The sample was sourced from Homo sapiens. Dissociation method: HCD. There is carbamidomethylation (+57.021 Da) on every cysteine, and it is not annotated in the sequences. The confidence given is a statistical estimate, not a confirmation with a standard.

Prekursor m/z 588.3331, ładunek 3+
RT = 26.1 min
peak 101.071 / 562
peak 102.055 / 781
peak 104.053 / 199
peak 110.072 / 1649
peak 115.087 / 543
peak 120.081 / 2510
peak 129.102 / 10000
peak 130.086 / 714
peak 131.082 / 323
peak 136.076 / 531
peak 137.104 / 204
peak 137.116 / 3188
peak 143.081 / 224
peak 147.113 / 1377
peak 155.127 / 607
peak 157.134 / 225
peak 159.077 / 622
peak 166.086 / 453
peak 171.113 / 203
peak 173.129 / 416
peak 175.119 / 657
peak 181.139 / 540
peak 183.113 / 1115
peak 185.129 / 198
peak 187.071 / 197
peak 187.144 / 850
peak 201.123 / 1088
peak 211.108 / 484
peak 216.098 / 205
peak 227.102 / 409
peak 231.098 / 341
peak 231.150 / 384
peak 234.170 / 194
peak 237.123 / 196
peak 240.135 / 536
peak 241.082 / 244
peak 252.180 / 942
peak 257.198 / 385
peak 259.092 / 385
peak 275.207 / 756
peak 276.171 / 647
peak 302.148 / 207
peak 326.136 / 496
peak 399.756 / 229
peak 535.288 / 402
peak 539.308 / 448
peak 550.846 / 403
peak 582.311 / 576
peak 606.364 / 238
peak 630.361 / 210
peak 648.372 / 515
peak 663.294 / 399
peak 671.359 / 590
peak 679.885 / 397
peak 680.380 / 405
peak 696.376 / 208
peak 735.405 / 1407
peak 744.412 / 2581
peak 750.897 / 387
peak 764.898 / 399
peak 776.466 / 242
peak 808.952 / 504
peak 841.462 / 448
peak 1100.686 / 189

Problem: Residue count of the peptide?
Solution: It contains 14 residues.

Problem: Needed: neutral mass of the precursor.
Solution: Using (m/z − 1.00728) × 3, the mass is 1761.977 Da.

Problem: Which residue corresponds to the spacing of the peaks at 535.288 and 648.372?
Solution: Between the peaks lies a gap of 113.084, matching leucine or isoleucine (L/I), for which the residue mass is 113.084.

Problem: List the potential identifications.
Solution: FKEEEPVKKIMEKK (prob. 99%)

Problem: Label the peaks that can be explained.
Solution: 102.055 imm(E), 104.053 imm(M), 120.081 imm(F), 129.102 y1-H2O, 130.086 y1-NH3, 147.113 y1, 257.198 y2-H2O, 275.207 y2, 276.171 b2, 535.288 y4, 539.308 y13(3+), 550.846 y9(2+), 606.364 y10-H2O(2+), 630.361 y5-H2O, 648.372 y5, 663.294 b5, 671.359 b11-H2O(2+), 679.885 y11(2+), 680.380 b11(2+), 735.405 y12-H2O(2+), 744.412 y12(2+), 776.466 y6, 808.952 b13(2+), 1100.686 y9